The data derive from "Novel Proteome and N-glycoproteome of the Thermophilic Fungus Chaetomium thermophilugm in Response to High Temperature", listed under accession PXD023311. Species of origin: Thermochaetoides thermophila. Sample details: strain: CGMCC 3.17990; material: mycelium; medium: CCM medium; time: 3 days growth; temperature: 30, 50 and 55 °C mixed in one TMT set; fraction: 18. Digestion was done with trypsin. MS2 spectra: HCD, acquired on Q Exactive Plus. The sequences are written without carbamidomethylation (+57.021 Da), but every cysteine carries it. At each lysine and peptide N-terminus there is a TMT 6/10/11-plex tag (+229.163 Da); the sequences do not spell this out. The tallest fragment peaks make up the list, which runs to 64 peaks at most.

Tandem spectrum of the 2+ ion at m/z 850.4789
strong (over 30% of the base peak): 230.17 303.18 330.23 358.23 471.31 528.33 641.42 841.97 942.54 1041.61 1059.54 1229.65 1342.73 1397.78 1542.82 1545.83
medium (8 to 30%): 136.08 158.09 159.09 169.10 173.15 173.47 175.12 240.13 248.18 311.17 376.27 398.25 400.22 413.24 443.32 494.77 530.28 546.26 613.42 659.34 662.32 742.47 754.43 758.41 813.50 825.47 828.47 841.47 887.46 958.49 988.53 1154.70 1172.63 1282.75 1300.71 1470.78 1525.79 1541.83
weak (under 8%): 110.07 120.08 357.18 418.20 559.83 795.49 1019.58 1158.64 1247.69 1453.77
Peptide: QLGITAEVIQDAGR, probability 0.99
Formula: C70[13C]4H127N20[15N]O24
Error: -2.1 ppm
Share of listed intensity explained: 69%
Bonds covered: 12 of 13
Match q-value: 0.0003
Source protein: peptidyl-tRNA hydrolase (CTHT_0002220, G0RZA0)
Residues: 192-205
Neutral mass: 1698.943 Da
Stretches of unproven order: A12-G13
Peak annotations:
303.18,y3
1229.65,y12
358.23,b1
230.17,tag ion
1342.73,y13
1059.54,y10
942.54,b7
841.97,precursor-NH3²⁺
528.33,b3
1041.61,b8
471.31,b2
641.42,b4
330.23,a1
1397.78,b11
175.12,y1
758.41,y7
1154.70,b9
958.49,y9
841.47,precursor-H2O²⁺
742.47,b5
813.50,b6
613.42,a4
1172.63,y11
887.46,y8
158.09,y1-NH3
413.24,internal AEVI
659.34,y6
443.32,a2
546.26,y5
1282.75,b10
418.20,y4
795.49,b6-H2O
357.18,internal IQD